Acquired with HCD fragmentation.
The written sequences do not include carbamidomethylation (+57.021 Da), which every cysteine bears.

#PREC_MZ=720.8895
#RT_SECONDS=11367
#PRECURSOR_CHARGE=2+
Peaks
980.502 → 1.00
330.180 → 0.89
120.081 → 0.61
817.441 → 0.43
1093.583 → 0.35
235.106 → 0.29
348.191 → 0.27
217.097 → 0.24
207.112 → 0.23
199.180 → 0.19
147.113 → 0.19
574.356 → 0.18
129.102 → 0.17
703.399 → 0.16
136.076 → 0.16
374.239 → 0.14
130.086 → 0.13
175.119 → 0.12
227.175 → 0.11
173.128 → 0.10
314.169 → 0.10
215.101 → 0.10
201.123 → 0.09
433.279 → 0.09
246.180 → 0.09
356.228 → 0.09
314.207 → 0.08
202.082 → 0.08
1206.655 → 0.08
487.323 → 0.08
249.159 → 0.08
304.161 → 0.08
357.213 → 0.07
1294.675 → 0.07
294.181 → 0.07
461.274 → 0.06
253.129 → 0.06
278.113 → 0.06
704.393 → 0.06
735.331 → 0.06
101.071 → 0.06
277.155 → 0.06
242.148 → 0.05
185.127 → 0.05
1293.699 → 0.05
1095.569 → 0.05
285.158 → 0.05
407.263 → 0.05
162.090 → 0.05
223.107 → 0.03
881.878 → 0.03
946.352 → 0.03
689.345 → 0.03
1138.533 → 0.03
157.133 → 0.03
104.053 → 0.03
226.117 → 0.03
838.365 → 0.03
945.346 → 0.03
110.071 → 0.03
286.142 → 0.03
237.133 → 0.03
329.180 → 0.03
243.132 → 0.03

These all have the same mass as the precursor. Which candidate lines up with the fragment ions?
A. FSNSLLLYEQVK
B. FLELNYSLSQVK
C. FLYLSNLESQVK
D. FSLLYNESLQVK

FSLLYNESLQVK, listed as D.

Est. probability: 0.99
Fragment assignments: immonium Q = 101.071; immonium F = 120.081; y1-18 = 129.102; y1-17 = 130.086; immonium Y = 136.076; y1 = 147.113; SL-28 internal = 173.128; LL-28 internal = 199.180; SL internal = 201.123; a2 = 207.112; b2-18 = 217.097; LL internal = 227.175; b2 = 235.106; LQ internal = 242.148; y2 = 246.180; LY-28 internal = 249.159; LY internal = 277.155; YN internal = 278.113; SLL internal = 314.207; SLQ internal = 329.180; b3-18 = 330.180; b3 = 348.191; y3-18 = 356.228; y3-17 = 357.213; y3 = 374.239; a4 = 433.279; b4 = 461.274; y4 = 487.323; y5 = 574.356; y6 = 703.399; y7 = 817.441; y8 = 980.502; y9 = 1093.583; y10 = 1206.655; y11 = 1293.699; b11 = 1294.675